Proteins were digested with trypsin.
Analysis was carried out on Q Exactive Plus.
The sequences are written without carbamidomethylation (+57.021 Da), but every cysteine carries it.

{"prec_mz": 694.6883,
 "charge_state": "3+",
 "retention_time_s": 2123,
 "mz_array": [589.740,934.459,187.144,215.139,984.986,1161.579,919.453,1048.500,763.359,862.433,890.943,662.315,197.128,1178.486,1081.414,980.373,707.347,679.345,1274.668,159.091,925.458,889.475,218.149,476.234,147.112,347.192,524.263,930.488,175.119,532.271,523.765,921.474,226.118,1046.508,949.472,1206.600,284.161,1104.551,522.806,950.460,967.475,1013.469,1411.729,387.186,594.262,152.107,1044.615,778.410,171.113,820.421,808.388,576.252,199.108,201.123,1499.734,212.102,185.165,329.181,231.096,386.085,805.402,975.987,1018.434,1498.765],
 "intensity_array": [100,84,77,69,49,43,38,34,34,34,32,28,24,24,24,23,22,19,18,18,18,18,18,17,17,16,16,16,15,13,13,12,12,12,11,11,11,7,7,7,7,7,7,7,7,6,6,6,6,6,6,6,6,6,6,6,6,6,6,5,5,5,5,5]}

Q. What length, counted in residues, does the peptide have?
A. Residues: 19.

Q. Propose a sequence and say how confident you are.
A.
  ITSGPQSHILEGVTWEEAK	near certain

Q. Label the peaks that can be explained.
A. y1 at 147.112, y2 at 218.149, y3 at 347.192, y4 at 476.234, y5 at 662.315, y6 at 763.359, y7 at 862.433, y8 at 919.453, y9 at 1048.500, y10 at 1161.579, y11 at 1274.668, y12 at 1411.729, y13 at 1498.765, y16++ at 890.943, y17++ at 934.459, y18++ at 984.986, b2 at 215.139, b8 at 808.388, b9 at 921.474, y2-NH3 at 201.123, y3-H2O at 329.181, y14-NH3++ at 805.402, y17-H2O++ at 925.458, y18-H2O++ at 975.987, b2-H2O at 197.128, b3-H2O at 284.161, a2 at 187.144, int(PQ) at 226.118, int(EGVT) at 387.186, imm(W) at 159.091

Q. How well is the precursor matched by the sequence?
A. Theoretical m/z = 694.6883, thus error = +0.1 ppm.